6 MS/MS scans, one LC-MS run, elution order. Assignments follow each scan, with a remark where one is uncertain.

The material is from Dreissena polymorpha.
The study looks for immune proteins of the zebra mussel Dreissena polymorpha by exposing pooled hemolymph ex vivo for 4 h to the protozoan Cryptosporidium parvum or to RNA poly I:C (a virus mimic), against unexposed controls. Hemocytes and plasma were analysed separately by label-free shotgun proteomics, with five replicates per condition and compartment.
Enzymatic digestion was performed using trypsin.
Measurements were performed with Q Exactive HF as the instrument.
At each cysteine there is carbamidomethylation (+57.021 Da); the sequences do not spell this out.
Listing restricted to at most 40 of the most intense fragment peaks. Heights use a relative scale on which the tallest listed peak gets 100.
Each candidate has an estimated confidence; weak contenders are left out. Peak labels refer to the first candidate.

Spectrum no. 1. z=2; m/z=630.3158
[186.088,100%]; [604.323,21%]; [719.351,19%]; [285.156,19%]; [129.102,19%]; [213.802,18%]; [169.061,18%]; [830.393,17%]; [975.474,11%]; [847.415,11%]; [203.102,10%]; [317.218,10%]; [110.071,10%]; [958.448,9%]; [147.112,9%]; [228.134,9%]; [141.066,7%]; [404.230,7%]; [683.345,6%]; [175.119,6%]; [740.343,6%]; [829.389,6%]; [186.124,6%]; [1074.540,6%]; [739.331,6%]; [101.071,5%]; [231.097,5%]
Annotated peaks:
- b2, 186.088
- y6, 604.323
- y7, 719.351
- b3, 285.156
- y1-18, 129.102
- b2-17, 169.061
- y8-17, 830.393
- y9, 975.474
- y8, 847.415
- y3, 317.218
- y9-17, 958.448
- y1, 147.112
- int. VQ, 228.134
- y10, 1074.540
- b7-18, 739.331
- imm(Q), 101.071
Putative IDs:
1. ANVQQDTGEAVK, 99%
Molecular formula: C51H86N16O21

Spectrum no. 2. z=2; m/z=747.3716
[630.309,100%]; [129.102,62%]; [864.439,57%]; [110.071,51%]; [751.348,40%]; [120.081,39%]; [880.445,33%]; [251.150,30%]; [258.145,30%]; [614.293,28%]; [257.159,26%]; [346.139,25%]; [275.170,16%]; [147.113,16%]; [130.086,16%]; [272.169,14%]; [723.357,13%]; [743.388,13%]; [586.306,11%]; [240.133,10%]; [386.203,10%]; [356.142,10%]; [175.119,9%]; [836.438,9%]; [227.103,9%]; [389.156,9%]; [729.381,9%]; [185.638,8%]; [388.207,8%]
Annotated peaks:
- y5, 630.309
- y1-18, 129.102
- b7, 864.439
- imm(H), 110.071
- b6, 751.348
- imm(F), 120.081
- y7, 880.445
- int. LH, 251.150
- y2-17, 258.145
- b5, 614.293
- y2-18, 257.159
- b3-18, 346.139
- y2, 275.170
- y1, 147.113
- y1-17, 130.086
- a6, 723.357
- y6, 743.388
- y3-18, 386.203
- int. PEE, 356.142
- a7, 836.438
- int. PE, 227.103
- int. LHH, 388.207
Putative IDs:
1. FSELHHLPEEQK, 90%
Molecular formula: C67H100N18O21

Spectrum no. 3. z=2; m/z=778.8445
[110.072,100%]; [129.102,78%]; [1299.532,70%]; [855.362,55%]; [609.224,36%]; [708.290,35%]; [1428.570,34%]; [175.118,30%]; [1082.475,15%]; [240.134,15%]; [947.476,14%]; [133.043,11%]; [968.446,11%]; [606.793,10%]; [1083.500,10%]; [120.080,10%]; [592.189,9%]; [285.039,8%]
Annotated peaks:
- y10, 1299.532
- y6, 855.362
- y4, 609.224
- y5, 708.290
- y11, 1428.570
- y1, 175.118
- y8, 1082.475
- b2-18, 240.134
- imm(C(cam)), 133.043
- y7, 968.446
- imm(F), 120.080
- y4-17, 592.189
Putative IDs:
1. KEGCNLFVCNCR, 99%
Molecular formula: C62H101N21O20S3

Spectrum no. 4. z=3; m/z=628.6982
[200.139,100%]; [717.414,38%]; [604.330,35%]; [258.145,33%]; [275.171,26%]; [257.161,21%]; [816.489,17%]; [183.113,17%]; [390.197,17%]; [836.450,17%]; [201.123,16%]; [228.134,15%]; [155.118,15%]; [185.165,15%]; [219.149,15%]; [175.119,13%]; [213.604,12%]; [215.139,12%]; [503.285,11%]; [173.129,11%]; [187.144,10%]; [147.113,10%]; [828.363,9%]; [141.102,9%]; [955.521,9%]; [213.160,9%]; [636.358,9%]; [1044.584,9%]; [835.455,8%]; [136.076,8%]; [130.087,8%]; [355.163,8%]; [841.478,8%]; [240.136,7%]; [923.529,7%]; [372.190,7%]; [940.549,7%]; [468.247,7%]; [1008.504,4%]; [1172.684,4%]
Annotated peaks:
- a2, 200.139
- y6, 717.414
- y5, 604.330
- y2-17, 258.145
- y2, 275.171
- y2-18, 257.161
- y7, 816.489
- y3, 390.197
- b2, 228.134
- int. IV-28, 185.165
- int. IT, 215.139
- y4, 503.285
- int. IT-28, 187.144
- y1, 147.113
- b8, 955.521
- int. IV, 213.160
- y9, 1044.584
- y1-17, 130.087
- y3-18, 372.190
- y10, 1172.684
Putative IDs:
1. NIQDKLKDIVITLDQK, 99%
Molecular formula: C83H146N22O27

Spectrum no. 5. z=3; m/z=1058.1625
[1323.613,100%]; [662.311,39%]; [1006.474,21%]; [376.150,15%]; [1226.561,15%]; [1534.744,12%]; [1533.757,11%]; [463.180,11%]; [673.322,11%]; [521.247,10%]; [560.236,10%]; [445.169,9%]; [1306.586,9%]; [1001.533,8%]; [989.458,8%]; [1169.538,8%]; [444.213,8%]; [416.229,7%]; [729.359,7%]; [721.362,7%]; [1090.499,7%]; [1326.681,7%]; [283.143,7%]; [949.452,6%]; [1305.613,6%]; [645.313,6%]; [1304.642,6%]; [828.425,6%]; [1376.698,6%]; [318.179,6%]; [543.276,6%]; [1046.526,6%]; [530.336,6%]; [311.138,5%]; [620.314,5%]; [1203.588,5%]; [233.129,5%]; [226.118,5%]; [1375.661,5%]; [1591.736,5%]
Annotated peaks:
- y12, 1323.613
- y12^2+, 662.311
- y9, 1006.474
- int. PYD, 376.150
- y11, 1226.561
- y14, 1533.757
- int. PYDS, 463.180
- int. PYDSPI, 673.322
- y4, 521.247
- int. PYDSP, 560.236
- y12-17, 1306.586
- y9-17, 989.458
- y10, 1169.538
- b6, 729.359
- y6, 721.362
- y20-18^2+, 1090.499
- y8, 949.452
- y12-18, 1305.613
- b7, 828.425
- int. VFA, 318.179
- b9, 1046.526
- y5, 620.314
Putative IDs:
1. WVDTQVVFAMPYDSPIPGYGNNTVNTMR, 90%
Molecular formula: C142H210N36O43S2

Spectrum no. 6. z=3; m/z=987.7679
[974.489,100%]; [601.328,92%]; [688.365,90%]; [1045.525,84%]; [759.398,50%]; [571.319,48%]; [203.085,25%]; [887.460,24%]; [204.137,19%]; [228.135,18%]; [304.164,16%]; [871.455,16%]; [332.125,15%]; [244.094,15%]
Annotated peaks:
- y9, 974.489
- y5, 601.328
- y6, 688.365
- y10, 1045.525
- y7, 759.398
- b2, 203.085
- y8, 887.460
- y2, 304.164
- b3, 332.125
- int. EN, 244.094
Putative IDs:
1. AMEAGGQTTFCLQM(ox)ENMASQASPSIER, 45%
2. AMEAGGQTTFCLQMENM(ox)ASQASPSIER, 40%
Same sequence; the site is what is uncertain.